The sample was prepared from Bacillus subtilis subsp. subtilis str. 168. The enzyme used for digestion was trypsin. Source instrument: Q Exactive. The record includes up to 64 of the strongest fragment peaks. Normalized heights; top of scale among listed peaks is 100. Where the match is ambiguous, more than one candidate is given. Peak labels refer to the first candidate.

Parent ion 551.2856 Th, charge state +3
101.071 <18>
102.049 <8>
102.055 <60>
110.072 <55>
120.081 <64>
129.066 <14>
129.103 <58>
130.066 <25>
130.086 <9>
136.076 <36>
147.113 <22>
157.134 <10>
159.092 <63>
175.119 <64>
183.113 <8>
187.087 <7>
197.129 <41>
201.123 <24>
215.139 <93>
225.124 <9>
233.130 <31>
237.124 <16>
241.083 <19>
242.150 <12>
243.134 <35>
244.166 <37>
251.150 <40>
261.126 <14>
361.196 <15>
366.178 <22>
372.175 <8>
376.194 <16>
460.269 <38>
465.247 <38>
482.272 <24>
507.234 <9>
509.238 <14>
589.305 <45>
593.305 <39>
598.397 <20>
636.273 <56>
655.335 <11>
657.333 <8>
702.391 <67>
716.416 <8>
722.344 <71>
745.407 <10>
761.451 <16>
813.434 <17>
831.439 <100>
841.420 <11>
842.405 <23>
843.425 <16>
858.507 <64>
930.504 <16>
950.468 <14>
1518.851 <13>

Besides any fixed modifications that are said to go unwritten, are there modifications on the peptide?
Negative.

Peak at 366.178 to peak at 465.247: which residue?
Between the peaks lies a gap of 99.069, matching valine (V), for which the residue mass is 99.068.

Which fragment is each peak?
101.071 is immonium Q; 102.055 is immonium E; 110.072 is immonium H; 159.092 is immonium W; 175.119 is y1; 215.139 is internal-EL-28; 225.124 is internal-EL-18; 233.130 is b4^2; 243.134 is internal-EL; 251.150 is b2; 361.196 is y2; 366.178 is b3; 372.175 is internal-ELE; 460.269 is y3; 465.247 is b4; 589.305 is y4; 593.305 is b5; 702.391 is y5; 722.344 is b6; 813.434 is y6-18; 831.439 is y6; 930.504 is y7; 950.468 is b8

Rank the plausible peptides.
HLDVQEVELEVWR (very high)

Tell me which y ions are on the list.
y1, y2, y3, y4, y5, y6 and y7.

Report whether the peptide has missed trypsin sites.
It has none.

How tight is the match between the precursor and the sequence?
-1.0 ppm, based on a calculated m/z of 551.2861.

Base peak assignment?
Identity of m/z 831.439: y6 - the last 6 residues (ELEVWR), charge 1+.